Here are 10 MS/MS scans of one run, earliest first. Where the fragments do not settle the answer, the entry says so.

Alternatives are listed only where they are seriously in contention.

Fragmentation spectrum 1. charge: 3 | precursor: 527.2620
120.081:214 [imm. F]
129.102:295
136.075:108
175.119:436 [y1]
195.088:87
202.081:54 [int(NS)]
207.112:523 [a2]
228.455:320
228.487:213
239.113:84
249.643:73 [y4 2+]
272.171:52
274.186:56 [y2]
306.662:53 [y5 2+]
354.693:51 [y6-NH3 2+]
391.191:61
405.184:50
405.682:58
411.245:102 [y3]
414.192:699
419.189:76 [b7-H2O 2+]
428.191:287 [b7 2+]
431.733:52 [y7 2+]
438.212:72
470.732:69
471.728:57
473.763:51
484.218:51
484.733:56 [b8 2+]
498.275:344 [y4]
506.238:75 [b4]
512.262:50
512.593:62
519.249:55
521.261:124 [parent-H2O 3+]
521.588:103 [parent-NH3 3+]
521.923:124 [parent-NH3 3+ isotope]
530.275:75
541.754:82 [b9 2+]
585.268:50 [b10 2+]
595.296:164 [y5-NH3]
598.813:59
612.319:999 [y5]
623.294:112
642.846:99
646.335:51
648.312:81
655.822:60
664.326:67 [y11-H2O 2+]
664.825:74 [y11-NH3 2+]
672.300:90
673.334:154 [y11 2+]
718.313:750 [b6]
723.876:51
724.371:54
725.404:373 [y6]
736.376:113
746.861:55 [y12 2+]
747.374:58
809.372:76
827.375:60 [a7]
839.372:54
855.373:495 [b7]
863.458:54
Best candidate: SFS[Formyl]RPDHLNSHVR
Posterior probability: 85%
Close rivals: none

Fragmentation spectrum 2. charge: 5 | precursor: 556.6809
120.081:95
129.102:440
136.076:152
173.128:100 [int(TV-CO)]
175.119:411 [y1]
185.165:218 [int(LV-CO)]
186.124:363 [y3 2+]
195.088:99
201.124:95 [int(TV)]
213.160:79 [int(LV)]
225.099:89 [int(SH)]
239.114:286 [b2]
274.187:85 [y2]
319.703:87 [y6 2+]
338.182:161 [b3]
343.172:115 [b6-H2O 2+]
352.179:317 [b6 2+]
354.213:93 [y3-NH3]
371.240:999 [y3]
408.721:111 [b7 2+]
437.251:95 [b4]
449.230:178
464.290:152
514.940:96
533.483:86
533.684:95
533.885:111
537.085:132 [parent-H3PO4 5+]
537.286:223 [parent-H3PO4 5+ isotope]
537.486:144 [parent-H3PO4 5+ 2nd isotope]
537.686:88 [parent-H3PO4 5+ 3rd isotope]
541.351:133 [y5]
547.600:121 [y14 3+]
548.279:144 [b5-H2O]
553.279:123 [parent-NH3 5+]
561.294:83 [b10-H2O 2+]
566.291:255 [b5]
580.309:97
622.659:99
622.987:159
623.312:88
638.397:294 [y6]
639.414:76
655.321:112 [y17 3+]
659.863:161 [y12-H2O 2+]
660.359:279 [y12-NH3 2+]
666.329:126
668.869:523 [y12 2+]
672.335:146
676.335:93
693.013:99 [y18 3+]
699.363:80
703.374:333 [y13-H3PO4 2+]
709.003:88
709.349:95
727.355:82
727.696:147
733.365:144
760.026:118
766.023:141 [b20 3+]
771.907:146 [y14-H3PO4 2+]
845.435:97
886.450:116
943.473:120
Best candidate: HTVVEHLVSHHS[Phospho]PQRTESPGIPVR
Posterior probability: 75%
Close rivals: HTVVEHLVSHHSPQRTES[Phospho]PGIPVR [20%]

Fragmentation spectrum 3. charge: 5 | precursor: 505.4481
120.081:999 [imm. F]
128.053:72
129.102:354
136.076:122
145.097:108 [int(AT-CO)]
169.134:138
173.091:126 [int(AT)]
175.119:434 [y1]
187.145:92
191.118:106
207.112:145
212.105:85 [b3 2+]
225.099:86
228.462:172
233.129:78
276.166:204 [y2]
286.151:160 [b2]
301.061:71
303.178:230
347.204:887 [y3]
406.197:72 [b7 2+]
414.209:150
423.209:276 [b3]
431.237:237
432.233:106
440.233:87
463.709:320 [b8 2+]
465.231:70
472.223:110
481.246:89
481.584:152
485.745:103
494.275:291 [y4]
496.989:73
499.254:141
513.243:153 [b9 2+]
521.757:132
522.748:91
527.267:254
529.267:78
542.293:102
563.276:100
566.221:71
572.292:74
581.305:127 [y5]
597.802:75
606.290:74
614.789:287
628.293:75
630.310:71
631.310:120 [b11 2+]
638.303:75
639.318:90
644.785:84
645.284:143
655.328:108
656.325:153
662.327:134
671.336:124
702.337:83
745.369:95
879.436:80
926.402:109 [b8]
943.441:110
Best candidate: ERHPGSFDVVHVKDAN[Ammonia-loss]GNSFATR
Posterior probability: 35%
Close rivals: ERHPGSFDVVHVKDANGN[Ammonia-loss]SFATR [35%]

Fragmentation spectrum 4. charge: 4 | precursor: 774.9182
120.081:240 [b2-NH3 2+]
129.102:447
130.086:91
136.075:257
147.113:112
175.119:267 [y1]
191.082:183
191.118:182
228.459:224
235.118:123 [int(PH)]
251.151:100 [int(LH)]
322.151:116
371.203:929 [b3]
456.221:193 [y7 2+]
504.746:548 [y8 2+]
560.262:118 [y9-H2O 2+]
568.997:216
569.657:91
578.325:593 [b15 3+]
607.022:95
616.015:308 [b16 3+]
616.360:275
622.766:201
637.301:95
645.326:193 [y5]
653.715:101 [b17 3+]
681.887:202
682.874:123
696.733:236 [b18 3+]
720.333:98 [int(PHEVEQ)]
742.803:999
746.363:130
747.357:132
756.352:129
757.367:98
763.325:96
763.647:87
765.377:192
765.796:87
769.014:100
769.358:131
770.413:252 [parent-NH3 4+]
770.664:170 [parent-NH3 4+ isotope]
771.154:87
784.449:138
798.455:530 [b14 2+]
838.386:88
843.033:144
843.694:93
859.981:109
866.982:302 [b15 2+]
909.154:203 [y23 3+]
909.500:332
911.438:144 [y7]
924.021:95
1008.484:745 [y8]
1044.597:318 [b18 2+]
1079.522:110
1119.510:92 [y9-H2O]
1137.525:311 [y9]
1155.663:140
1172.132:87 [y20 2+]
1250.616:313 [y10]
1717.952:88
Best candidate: VRDPREPKPNPPVLHIIEPHEVEQNR via the M+1 peak
Posterior probability: 90%
Close rivals: none

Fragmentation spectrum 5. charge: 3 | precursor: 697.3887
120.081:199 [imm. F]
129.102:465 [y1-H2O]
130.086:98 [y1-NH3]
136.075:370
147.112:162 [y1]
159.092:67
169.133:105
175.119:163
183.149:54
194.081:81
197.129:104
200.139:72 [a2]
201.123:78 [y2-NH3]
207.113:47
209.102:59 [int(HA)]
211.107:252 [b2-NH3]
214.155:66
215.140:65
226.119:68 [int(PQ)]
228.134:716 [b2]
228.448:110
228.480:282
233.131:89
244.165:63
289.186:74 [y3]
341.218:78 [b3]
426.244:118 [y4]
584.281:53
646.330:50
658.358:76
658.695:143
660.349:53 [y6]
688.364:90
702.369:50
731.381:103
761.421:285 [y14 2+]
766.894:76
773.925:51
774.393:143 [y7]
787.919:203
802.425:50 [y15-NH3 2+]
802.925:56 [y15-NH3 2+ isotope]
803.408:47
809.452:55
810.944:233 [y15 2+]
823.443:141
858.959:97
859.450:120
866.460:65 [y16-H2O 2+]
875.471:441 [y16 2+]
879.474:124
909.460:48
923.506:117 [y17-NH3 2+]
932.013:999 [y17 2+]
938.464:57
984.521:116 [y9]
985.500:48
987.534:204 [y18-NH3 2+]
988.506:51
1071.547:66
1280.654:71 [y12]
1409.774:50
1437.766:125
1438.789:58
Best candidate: VQLEVGR[Dimethyl]PQAPLNSFHAAK
Posterior probability: 85%
Close rivals: none

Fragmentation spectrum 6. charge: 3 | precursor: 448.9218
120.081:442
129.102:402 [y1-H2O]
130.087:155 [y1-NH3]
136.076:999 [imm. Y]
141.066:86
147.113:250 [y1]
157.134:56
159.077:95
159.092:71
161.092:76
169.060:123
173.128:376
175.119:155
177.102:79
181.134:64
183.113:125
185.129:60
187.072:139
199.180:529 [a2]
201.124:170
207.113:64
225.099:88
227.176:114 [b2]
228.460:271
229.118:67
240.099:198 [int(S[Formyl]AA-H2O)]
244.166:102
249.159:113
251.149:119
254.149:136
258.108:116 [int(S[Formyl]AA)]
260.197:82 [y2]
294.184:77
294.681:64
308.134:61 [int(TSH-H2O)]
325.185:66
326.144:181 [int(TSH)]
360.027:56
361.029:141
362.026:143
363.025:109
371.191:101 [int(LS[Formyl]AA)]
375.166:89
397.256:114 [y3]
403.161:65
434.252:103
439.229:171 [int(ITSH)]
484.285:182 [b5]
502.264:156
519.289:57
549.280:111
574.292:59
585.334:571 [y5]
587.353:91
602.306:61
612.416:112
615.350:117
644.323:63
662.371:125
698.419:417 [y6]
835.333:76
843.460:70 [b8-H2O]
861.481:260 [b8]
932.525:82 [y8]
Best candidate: LLS[Formyl]AAYITSHLK
Posterior probability: 85%
Close rivals: none

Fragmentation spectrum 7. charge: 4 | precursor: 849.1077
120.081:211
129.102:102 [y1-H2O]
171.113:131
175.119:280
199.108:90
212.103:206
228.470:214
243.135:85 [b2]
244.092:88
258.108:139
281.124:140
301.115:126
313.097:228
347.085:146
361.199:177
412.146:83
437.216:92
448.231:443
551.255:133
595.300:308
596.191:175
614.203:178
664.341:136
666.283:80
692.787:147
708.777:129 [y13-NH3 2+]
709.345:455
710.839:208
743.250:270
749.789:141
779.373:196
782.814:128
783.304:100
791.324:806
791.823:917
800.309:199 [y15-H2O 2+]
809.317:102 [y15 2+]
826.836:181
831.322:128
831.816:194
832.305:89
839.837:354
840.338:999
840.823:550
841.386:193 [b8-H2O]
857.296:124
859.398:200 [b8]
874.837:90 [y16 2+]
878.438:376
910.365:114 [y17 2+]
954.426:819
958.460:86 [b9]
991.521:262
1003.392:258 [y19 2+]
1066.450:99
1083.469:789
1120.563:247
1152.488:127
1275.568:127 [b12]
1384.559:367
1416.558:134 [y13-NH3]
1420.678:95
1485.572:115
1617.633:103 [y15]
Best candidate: IEHTYTGGVDSDLGEAMS[Dehydrated]DCDPDGPLM[Oxidation]CHTTK
Posterior probability: 10%
Close rivals: IEHTYTGGVDSDLGEAMSD[Dehydrated]CDPDGPLM[Oxidation]CHTTK [5%]; IEHTYTGGVDSDLGEAMSDCDPDGPLM[Oxidation]CHTT[Dehydrated]K [5%]; IEHTYTGGVDSDLGEAMSDCDPDGPLM[Oxidation]CHT[Dehydrated]TK [5%]

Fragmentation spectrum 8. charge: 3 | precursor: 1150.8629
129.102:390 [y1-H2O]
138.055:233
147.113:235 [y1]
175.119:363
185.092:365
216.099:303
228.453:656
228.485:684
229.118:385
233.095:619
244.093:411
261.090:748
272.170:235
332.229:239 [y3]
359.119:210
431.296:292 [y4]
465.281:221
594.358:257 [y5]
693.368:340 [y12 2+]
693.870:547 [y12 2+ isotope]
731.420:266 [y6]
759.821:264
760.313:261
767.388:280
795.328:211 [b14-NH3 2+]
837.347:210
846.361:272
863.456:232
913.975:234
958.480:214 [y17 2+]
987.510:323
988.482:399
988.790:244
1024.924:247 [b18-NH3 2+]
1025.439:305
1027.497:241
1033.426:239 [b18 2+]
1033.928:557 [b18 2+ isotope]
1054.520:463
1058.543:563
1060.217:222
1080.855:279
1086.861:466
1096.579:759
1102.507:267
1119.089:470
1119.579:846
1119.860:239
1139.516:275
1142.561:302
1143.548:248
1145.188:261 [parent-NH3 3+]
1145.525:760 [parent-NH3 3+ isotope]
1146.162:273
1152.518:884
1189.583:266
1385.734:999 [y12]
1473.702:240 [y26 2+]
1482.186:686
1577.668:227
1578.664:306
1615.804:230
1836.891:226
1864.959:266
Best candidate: EM[Oxidation]IDPDKFCSLCHAT[Dehydrated]FNDPVMAQQHYVGKK
Posterior probability: 15%
Close rivals: EM[Oxidation]IDPDKFCSLCHATFND[Dehydrated]PVMAQQHYVGKK [15%]

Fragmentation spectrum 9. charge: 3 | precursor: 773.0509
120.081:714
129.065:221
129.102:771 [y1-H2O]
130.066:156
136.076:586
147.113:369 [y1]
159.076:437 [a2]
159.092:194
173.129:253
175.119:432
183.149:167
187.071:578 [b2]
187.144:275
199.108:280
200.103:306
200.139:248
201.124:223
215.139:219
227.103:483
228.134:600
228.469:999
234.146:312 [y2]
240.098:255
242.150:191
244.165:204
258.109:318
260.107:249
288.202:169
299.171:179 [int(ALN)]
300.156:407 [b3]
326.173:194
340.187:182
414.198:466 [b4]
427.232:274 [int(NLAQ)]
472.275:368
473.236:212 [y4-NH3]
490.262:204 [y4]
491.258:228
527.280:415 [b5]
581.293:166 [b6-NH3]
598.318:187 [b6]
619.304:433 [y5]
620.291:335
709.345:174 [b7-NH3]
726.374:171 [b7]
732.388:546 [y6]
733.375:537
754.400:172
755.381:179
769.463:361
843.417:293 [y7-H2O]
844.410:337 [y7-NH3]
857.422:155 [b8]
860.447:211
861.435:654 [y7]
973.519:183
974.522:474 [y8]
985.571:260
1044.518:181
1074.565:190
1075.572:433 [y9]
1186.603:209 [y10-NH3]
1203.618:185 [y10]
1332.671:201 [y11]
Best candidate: DALNLAQMQEQTLQ[Deamidated]LEQQSK
Posterior probability: 90%
Close rivals: none

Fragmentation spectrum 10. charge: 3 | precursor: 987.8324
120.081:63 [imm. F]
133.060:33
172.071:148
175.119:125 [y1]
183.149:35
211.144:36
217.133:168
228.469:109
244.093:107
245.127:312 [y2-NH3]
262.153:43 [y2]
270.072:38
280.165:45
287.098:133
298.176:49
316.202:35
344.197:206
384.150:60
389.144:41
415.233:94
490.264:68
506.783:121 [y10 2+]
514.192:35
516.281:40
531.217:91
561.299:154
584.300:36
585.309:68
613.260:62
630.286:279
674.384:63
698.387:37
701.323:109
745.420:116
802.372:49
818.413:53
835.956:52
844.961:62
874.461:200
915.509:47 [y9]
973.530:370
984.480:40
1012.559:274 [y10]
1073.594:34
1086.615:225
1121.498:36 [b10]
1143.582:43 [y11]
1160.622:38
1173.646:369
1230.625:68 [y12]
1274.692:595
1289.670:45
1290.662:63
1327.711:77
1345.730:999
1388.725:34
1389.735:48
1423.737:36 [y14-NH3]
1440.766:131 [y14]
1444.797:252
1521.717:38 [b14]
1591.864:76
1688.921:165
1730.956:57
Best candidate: KY[Phospho]SPPSPGVQPFGVPLSMPPVMAAALSR
Posterior probability: 50%
Close rivals: KYSPPS[Phospho]PGVQPFGVPLSMPPVMAAALSR [20%]; KYS[Phospho]PPSPGVQPFGVPLSMPPVMAAALSR [15%]

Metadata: Sample organism: Homo sapiens. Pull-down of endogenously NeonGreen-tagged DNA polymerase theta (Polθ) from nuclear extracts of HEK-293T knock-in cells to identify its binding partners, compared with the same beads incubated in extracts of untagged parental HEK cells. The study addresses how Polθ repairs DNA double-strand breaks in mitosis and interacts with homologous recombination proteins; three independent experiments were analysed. Recorded for this sample: strain: HEK-293T; material: nuclear extract; extract: mNeonGreen-Trap immunoprecipitation. The digest was prepared with trypsin. The spectra come from Orbitrap Exploris 480, and fragmentation was by HCD.